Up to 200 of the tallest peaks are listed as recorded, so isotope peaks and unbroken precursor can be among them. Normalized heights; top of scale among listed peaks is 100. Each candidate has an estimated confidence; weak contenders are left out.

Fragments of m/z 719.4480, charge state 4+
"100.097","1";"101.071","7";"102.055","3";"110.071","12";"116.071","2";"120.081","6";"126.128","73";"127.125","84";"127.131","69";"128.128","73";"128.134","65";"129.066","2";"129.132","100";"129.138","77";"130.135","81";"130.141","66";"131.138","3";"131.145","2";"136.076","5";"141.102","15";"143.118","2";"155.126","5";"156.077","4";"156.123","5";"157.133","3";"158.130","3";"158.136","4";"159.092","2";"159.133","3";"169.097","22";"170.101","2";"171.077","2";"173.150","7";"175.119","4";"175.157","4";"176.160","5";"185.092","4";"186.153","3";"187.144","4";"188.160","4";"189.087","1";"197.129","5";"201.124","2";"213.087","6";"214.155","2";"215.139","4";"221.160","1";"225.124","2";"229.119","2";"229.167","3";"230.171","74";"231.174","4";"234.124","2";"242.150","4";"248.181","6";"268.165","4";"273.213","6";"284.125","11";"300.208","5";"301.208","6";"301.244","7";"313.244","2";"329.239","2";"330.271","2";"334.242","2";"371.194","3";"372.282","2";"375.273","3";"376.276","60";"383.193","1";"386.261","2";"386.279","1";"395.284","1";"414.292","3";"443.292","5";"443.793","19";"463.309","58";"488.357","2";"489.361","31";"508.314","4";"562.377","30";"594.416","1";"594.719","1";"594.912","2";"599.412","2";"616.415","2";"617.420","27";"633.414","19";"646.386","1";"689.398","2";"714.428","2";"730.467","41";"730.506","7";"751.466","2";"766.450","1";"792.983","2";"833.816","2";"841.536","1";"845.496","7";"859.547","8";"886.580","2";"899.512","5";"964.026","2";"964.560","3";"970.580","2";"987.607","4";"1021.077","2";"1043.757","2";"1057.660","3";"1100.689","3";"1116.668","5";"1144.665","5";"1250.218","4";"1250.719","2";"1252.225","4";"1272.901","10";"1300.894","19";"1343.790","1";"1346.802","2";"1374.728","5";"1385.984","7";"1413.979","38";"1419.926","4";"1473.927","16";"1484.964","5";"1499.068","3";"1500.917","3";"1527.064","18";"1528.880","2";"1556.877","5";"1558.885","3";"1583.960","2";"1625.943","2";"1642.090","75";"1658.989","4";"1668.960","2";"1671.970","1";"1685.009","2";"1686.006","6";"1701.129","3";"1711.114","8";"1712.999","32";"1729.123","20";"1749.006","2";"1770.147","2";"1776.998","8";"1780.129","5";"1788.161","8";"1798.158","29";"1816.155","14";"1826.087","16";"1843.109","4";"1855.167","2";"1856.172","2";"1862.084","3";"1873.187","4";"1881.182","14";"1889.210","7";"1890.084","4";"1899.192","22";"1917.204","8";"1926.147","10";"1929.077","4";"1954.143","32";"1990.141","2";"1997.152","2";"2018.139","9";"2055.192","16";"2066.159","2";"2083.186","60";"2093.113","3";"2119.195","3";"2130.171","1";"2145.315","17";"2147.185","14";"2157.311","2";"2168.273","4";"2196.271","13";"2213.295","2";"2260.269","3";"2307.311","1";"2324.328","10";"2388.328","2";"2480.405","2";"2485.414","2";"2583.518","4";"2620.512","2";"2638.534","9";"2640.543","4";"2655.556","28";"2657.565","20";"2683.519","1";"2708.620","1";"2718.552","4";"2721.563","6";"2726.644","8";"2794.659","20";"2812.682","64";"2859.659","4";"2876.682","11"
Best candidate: (tmt)-VK(tmt)K(tmt)GSLLIDSSTIDPAVSK(tmt)
Estimated confidence: very strong
Monoisotopic mass: 2873.7613 Da
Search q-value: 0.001
From protein: 3-hydroxyisobutyrate dehydrogenase, mitochondrial (HIBADH, P31937)
Protein positions: 123-141
Taxon: Homo sapiens
Precursor neutral mass: 2873.763 Da
Stretches of unproven order: G4-L6
Assignments: 126.13 -> reporter | 127.13 -> reporter | 127.13 -> reporter | 128.13 -> reporter | 128.13 -> reporter | 129.13 -> reporter | 129.14 -> reporter | 130.14 -> reporter | 130.14 -> reporter | 131.14 -> reporter | 131.15 -> reporter | 230.17 -> cleaved tag | 231.17 -> cleaved tag 13C | 268.17 -> internal-PAV | 284.13 -> internal-DPA | 301.24 -> a1+ | 329.24 -> b1+ | 376.28 -> y1+ | 383.19 -> internal-DPAV | 463.31 -> y2+ | 562.38 -> y3+ | 633.41 -> y4+ | 730.47 -> y5+ | 845.50 -> y6+ | 1043.76 -> b3+ | 1272.90 -> a6+ | 1300.89 -> b6+ | 1385.98 -> a7+ | 1413.98 -> b7+ | 1499.07 -> a8+ | 1527.06 -> b8+ | 1556.88 -> y13-H2O+ | 1642.09 -> b9+ | 1701.13 -> a10+ | 1711.11 -> b10-H2O+ | 1729.12 -> b10+ | 1788.16 -> a11+ | 1798.16 -> b11-H2O+ | 1816.16 -> b11+ | 1889.21 -> a12+ | 1899.19 -> b12-H2O+ | 1917.20 -> b12+ | 2145.32 -> b14+

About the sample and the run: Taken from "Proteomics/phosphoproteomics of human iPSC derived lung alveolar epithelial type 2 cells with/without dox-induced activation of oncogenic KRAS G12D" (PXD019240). This sample is of Homo sapiens origin. Conditions of this sample: strain: iPSC line with NKX2-1 GFP and SFTPC tdTomato reporters; material: iPSC-derived alveolar epithelial type 2 cells; genotype: doxycycline-inducible KRAS G12D in AAVS1; extract: whole proteome; tmt mix: doxycycline vs vehicle. Enzyme used for proteolysis: trypsin. Data were collected on Q Exactive HF-X. Note that fragments of known charge are reported as if singly charged.